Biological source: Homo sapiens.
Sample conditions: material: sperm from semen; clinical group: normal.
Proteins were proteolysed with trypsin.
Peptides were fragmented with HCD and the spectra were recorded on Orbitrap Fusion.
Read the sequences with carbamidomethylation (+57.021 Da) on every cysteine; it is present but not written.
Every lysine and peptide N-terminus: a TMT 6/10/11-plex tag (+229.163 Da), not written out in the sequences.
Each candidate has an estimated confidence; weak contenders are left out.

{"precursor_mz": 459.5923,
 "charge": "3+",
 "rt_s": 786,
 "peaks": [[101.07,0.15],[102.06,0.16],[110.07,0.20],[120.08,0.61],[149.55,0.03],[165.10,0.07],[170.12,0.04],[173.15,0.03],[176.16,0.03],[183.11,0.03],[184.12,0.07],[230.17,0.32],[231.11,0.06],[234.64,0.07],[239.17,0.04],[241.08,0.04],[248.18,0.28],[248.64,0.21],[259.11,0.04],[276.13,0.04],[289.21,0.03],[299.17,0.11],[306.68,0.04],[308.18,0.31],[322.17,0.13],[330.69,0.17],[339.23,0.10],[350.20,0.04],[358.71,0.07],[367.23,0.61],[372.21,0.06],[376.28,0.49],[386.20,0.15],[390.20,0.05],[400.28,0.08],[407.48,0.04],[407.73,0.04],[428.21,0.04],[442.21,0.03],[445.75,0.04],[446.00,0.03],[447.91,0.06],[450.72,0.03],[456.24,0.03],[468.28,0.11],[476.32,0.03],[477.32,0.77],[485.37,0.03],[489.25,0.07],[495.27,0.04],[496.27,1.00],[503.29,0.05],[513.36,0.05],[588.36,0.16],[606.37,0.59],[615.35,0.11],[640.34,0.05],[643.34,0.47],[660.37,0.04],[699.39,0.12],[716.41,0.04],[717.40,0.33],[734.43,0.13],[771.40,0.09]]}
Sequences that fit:
1) HEFQETK, confident, 99%
Mods: only the fixed ones
Elemental formula: C56[13C]8H99N13[15N]2O18
Calculated mass: 1375.7502 Da
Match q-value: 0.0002
Neutral mass: 1375.755 Da
Stretches of unproven order: none
Fragment annotation: y1 376.28; y2 477.32; y2++ 239.17; y3 606.37; y4 734.43; b1 367.23; b1++ 184.12; b2 496.27; b2++ 248.64; b3 643.34; b3++ 322.17; b4 771.40; b4++ 386.20; b5++ 450.72; y3-H2O 588.36; y4-H2O 716.41; y4-NH3 717.40; y4-H2O++ 358.71; b5-NH3++ 442.21; a1 339.23; a2 468.28; a3 615.35; internal-FQ 276.13; immonium Q 101.07; immonium E 102.06; immonium H 110.07; immonium F 120.08; intact tag 230.17